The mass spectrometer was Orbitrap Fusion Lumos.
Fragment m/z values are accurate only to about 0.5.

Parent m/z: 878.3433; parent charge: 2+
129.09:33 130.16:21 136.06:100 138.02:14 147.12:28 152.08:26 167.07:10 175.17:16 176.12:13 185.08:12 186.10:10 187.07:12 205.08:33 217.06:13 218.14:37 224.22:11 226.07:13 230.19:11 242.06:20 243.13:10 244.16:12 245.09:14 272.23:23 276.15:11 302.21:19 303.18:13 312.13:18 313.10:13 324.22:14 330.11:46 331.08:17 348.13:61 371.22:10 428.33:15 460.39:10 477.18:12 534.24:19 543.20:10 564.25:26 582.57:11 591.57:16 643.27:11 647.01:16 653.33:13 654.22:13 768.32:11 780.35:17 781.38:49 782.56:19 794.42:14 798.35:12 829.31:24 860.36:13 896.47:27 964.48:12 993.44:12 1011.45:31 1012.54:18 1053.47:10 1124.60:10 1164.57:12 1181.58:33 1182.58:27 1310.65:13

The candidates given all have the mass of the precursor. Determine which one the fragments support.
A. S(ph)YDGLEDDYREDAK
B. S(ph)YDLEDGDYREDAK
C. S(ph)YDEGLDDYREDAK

C
Counting the matched b and y ions gives 9 for A, 10 for B and 12 for C.

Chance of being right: 99%
Peak assignments: 147.12 (y1) | 218.14 (y2) | 781.38 (y6) | 896.47 (y7) | 1011.45 (y8) | 1124.60 (y9) | 1181.58 (y10) | 591.57 (y10(2+)) | 1310.65 (y11) | 331.08 (b2) | 860.36 (b7) | 129.09 (y1-H2O) | 993.44 (y8-H2O) | 1164.57 (y10-NH3) | 348.13 (b3-H3PO4) | 477.18 (b4-H3PO4) | 534.24 (b5-H3PO4) | 829.31 (precursor-H3PO4(2+)) | 136.06 (imm(Y)) | 782.56 (y6 M+1) | 1012.54 (y8 M+1) | 1182.58 (y10 M+1)